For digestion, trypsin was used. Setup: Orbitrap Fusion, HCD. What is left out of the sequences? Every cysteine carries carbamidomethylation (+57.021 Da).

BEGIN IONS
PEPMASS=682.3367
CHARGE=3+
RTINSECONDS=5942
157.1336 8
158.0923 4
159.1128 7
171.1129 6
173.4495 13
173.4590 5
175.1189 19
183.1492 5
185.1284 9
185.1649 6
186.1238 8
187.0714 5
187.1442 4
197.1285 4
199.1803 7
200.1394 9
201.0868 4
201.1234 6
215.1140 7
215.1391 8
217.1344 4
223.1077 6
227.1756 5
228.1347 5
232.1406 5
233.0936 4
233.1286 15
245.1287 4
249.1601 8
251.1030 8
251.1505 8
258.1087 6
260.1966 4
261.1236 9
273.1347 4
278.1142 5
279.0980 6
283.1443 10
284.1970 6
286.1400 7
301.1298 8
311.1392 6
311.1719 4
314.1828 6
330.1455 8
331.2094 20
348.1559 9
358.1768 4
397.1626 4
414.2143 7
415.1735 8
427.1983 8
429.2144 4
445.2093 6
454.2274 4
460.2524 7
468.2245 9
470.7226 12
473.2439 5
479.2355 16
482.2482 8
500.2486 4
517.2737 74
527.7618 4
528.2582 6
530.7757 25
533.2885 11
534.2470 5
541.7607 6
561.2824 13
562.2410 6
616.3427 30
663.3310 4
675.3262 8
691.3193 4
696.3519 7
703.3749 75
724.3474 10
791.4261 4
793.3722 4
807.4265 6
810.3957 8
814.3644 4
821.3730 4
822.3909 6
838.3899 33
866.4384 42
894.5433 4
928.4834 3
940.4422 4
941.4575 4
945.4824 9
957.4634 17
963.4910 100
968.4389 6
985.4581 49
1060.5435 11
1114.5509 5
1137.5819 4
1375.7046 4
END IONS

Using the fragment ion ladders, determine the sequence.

Charge 3+ and m/z 682.3367 put the neutral mass of the precursor at 2043.988 Da.

The y series is read from the C-terminus and starts from water plus a proton (19.018):
y1 175.1189: +156.1011 = R
y2 232.1406: +57.0217 = G
y3 331.2094: +99.0688 = V
y4 460.2524: +129.0430 = E
y5 517.2737: +57.0213 = G
y6 616.3427: +99.0690 = V
y7 703.3749: +87.0322 = S
y8 866.4384: +163.0635 = Y
y9 963.4910: +97.0526 = P
y10 1060.5435: +97.0525 = P
Delta (MH+ - last y): 984.45 = an unassigned stretch

From the N-terminus, the b series, with one proton (1.007) as its origin:
b2 311.1392: +310.1319 = maybe F + Y; order not shown
b4 561.2824: +250.1432 = maybe H + L/I; order not shown
b5 724.3474: +163.0650 = Y
b6 838.3899: +114.0425 = N
b7 985.4581: +147.0682 = F

Sequence with mass gaps: <310.1319><250.1432>YNFPPYSVGEVGR.

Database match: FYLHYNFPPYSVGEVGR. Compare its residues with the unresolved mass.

The gap of 310.1319 is FY, calculated 310.132.
The gap of 250.1432 is LH, calculated 250.143.
Calculated mass 2043.984 Da; observed 2043.988 Da.

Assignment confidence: 99%
Ions assigned:
963.4910 y9
703.3749 y7
517.2737 y5
985.4581 b7
866.4384 y8
838.3899 b6
616.3427 y6
530.7757 y10^2
331.2094 y3
175.1189 y1
957.4634 a7
233.1286 PY-CO internal
561.2824 b4
1060.5435 y10
533.2885 a4
283.1443 a2
724.3474 b5
348.1559 PYS internal
261.1236 PY internal
945.4824 y9-H2O
251.1030 YS internal
330.1455 PYS-H2O internal
482.2482 y9^2
415.1735 HYN internal
251.1505 LH internal
810.3957 a6
301.1298 HY internal
215.1140 y2-NH3
460.2524 y4
696.3519 a5
414.2143 YLH internal
286.1400 VGE internal
223.1077 YS-CO internal
311.1392 b2
314.1828 y3-NH3
562.2410 HYNF internal
528.2582 LHYN internal
968.4389 b7-NH3
541.7607 b8^2
445.2093 PPYS internal
187.0714 GE internal
473.2439 y9-H2O^2
278.1142 YN internal
232.1406 y2
217.1344 FP-CO internal
358.1768 PPY internal
158.0923 y1-NH3
245.1287 FP internal
793.3722 b13^2
500.2486 y5-NH3
273.1347 HY-CO internal
233.0936 YS-H2O internal